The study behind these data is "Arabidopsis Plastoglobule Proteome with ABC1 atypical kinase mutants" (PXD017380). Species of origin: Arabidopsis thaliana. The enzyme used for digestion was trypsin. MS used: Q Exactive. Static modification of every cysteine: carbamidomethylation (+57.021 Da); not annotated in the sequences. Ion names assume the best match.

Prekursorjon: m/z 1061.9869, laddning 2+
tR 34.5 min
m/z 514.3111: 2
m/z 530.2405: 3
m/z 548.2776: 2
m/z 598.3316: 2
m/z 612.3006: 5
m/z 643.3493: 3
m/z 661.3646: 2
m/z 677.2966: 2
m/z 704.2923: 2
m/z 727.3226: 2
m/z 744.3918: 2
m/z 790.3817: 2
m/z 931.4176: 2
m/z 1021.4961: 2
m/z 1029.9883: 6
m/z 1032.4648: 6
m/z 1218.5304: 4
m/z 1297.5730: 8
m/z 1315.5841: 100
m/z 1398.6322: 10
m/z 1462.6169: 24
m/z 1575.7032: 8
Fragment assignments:
y6	612.3006
y7	727.3226
y9	931.4176
y10	1032.4648
y12	1218.5304
y13	1315.5841
y14	1462.6169
y15	1575.7032
b5	548.2776
y13-H2O	1297.5730
b6-H2O	643.3493
b7-CH4SO	744.3918
b7-H2O	790.3817
precursor-CH4SO^2	1029.9883
Top hit: FVAETIM(+15.99)PGETGFDSYGASK
P(correct): 0.90
Mods: oxidation on M7
Chemical formula: C94H139N21O33S
Monoisotopic mass: 2121.9565 Da
Mass error: +1.3 ppm
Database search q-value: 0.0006
Measured neutral mass: 2121.959 Da
Specificity: one end was not made by the enzyme
Residues whose order the peaks leave open: F1-T5, G9-E10, G12-F13, S15-K20